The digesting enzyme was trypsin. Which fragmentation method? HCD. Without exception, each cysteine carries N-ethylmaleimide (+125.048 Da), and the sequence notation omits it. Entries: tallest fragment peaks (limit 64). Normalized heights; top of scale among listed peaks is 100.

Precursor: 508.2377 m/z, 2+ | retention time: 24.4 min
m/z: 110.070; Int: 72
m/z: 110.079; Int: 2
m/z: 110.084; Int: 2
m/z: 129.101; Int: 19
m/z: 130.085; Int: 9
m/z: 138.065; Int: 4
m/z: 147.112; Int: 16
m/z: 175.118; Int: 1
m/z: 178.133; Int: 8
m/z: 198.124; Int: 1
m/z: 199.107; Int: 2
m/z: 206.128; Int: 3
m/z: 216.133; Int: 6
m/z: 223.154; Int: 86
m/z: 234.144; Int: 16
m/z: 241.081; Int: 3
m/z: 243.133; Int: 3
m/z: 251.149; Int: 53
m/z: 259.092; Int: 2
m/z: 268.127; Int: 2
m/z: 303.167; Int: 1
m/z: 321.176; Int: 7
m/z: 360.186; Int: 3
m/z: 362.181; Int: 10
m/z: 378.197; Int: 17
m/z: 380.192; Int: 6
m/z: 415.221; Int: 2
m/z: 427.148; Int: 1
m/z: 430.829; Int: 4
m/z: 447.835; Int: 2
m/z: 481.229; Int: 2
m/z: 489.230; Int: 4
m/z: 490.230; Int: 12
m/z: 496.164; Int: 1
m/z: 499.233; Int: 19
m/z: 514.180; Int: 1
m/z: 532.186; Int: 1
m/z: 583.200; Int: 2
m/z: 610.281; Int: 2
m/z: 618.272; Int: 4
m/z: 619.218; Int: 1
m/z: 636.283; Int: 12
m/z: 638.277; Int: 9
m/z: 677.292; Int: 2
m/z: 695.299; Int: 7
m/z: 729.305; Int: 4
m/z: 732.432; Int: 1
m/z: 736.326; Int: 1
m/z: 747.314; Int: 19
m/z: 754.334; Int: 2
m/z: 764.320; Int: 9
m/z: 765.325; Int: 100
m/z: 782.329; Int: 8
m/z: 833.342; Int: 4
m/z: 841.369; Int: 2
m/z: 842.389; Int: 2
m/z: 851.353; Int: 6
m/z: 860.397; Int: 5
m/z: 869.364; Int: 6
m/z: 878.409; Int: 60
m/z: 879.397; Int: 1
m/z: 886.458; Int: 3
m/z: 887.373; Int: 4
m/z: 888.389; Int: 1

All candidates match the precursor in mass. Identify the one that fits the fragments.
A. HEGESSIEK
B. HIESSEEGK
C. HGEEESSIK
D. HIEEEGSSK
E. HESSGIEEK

D, peptide HIEEEGSSK. Matched b and y ion counts: 3 for A, 7 for B, 3 for C, 13 for D and 3 for E.

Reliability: 0.99
Peak assignments: y1 +K (147.112) | y2 +S (234.144) | y3 +S (321.176) | y4 +G (378.197) | y6 +EE (636.283) | y7 +E (765.325) | y8 +I (878.409) | b2 +HI (251.149) | b3 +E (380.192) | b5 +EE (638.277) | b6 +G (695.299) | b7 +S (782.329) | b8 +S (869.364) | y1-H2O (129.101) | y1-NH3 (130.085) | y2-H2O (216.133) | y3-H2O (303.167) | y4-H2O (360.186) | y5-H2O (489.230) | y6-H2O (618.272) | y7-H2O (747.314) | y8-H2O (860.397) | b3-H2O (362.181) | b6-H2O (677.292) | b7-H2O (764.320) | b8-H2O (851.353) | a2 (223.154) | a5 (610.281) | a7 (754.334) | a8 (841.369) | precursor-H2O(2+) (499.233) | internal-EE-H2O (241.081) | internal-IE (243.133) | internal-EE (259.092) | immonium H (110.070)